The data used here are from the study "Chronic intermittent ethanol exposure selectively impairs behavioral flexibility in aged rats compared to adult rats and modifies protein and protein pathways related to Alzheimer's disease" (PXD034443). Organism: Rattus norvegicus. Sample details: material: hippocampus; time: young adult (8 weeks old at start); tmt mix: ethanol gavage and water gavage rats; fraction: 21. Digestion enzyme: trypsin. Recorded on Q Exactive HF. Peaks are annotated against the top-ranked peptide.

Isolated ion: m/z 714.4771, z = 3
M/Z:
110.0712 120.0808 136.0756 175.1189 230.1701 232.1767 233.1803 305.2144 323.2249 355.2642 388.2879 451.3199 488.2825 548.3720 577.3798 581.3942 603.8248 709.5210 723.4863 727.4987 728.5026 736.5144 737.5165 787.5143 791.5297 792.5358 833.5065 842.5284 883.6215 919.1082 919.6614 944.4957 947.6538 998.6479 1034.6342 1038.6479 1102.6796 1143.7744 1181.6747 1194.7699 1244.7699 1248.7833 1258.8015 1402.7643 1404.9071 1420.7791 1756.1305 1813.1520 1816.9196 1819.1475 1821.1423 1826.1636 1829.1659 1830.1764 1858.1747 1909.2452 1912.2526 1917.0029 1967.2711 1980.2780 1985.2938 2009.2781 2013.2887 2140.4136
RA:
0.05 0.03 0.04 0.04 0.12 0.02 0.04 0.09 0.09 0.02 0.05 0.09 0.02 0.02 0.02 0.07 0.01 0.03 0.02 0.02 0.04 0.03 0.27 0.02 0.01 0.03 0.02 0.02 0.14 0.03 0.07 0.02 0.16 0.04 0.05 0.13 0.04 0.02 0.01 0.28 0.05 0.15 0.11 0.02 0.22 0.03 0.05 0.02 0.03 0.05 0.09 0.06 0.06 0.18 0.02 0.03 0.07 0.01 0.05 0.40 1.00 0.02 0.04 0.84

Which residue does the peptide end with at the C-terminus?
K = lysine.

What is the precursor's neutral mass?
2140.409 Da [(m/z − 1.00728) × 3].

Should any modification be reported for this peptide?
Yes, report a TMTpro tag on the N-terminus, a TMTpro tag on K1, a TMTpro tag on K7 and a TMTpro tag on K8.

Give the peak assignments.
305.21  intact tag
451.32  y1
709.52  a1
737.52  b1
883.62  y2
919.66  a3
947.65  b3
998.65  y3
1143.77  b5
1194.77  y5
1258.80  b6
1404.91  y7

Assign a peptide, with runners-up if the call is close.
[+304.2071]-K[+304.2071]PIPVDK[+304.2071]K[+304.2071] (near certain, 99%)

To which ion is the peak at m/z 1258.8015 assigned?
The ion b6 gives the peak at m/z 1258.8015; it corresponds to the first 6 residues (KPIPVD), charge 1+.

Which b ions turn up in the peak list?
b1, b3, b5 and b6.

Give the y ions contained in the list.
y1, y2, y3, y5 and y7.